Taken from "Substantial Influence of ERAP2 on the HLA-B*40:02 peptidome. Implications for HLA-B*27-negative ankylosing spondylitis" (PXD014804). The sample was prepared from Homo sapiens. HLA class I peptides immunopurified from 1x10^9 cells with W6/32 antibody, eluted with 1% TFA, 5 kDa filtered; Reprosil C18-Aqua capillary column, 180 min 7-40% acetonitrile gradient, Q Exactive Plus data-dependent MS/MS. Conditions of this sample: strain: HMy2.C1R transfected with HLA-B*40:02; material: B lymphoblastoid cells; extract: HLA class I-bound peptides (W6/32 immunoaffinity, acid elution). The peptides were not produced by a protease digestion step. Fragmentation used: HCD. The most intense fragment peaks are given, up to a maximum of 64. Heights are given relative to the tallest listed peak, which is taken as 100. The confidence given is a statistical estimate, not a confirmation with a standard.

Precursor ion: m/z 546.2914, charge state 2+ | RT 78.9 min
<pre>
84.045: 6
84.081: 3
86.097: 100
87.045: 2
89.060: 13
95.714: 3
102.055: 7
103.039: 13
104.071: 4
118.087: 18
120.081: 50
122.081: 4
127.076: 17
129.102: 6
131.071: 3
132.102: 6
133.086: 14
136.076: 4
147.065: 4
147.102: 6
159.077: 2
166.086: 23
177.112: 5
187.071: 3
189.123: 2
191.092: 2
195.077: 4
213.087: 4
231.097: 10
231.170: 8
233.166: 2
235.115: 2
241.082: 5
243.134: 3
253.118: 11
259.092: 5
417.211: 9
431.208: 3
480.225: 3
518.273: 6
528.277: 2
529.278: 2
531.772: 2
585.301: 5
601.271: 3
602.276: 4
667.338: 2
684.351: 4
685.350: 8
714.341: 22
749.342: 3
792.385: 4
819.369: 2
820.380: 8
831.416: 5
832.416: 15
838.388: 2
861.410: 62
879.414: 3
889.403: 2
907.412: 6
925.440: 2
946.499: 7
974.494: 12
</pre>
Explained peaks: 86.097 [L/I immonium]; 861.410 [b7]; 120.081 [F immonium]; 714.341 [b6]; 118.087 [y1]; 974.494 [b8]; 231.170 [y2]; 102.055 [E immonium]; 946.499 [a8]; 84.045 [E-H2O immonium]; 585.301 [b5]; 431.208 [b7²⁺]
First choice: AERIDEFIV
Assignment confidence: 0.95
Runners-up: none in contention
PTMs: none; Elemental formula: C49H78N12O16; Error: +2.2 ppm; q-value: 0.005; Species: Homo sapiens; Precursor neutral mass: 1090.568 Da